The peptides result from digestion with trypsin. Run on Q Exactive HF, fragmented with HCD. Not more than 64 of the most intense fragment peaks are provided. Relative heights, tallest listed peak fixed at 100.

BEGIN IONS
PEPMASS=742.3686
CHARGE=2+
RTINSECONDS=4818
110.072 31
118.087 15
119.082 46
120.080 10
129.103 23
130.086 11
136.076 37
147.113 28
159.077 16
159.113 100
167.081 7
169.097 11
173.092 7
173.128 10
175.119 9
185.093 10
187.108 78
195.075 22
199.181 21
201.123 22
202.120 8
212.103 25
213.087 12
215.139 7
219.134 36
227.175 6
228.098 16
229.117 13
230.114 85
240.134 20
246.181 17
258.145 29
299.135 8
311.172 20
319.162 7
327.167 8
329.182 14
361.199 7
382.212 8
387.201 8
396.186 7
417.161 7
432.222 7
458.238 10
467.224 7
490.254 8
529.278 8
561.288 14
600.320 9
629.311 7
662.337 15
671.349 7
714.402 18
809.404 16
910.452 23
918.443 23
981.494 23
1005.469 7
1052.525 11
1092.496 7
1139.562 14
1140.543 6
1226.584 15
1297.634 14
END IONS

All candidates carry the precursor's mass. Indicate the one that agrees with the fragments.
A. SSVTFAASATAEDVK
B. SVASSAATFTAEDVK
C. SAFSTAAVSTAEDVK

Pick B, SVASSAATFTAEDVK.

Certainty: 0.99
Assigned peaks: 120.080 F immonium; 129.103 y1-H2O; 130.086 y1-NH3; 147.113 y1; 159.077 int. AS; 159.113 a2; 169.097 b2-H2O; 173.092 int. AT; 187.108 b2; 212.103 int. SAA-H2O; 230.114 int. SAA; 240.134 b3-H2O; 246.181 y2; 258.145 b3; 327.167 b4-H2O; 417.161 int. TAED; 490.254 y4; 561.288 y5; 662.337 y6; 809.404 y7; 910.452 y8; 981.494 y9; 1052.525 y10; 1139.562 y11; 1226.584 y12; 1297.634 y13